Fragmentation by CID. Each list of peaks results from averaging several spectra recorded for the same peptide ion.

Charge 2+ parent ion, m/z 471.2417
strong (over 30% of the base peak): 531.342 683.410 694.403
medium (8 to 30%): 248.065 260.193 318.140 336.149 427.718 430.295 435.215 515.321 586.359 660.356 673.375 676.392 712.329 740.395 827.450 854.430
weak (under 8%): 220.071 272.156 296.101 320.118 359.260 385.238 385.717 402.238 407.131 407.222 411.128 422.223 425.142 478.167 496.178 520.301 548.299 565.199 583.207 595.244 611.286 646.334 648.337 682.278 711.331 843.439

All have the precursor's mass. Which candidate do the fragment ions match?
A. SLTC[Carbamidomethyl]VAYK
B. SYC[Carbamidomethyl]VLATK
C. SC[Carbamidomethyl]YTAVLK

Candidate C, SC[Carbamidomethyl]YTAVLK. Matched b and y ions: 2 for A, 4 for B and 11 for C.

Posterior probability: 99%
Interpreted peaks: 260.193: y2+ | 359.260: y3+ | 430.295: y4+ | 531.342: y5+ | 694.403: y6+ | 854.430: y7+ | 427.718: y7++ | 248.065: b2+ | 411.128: b3+ | 583.207: b5+ | 682.278: b6+ | 676.392: y6-H2O+ | 565.199: b5-H2O+ | 220.071: a2+ | 272.156: int TAV | 318.140: int YTA-H2O | 336.149: int YTA | 385.238: int TAVL | 407.131: int C[Carbamidomethyl]YT-H2O | 425.142: int C[Carbamidomethyl]YT | 435.215: int YTAV | 496.178: int C[Carbamidomethyl]YTA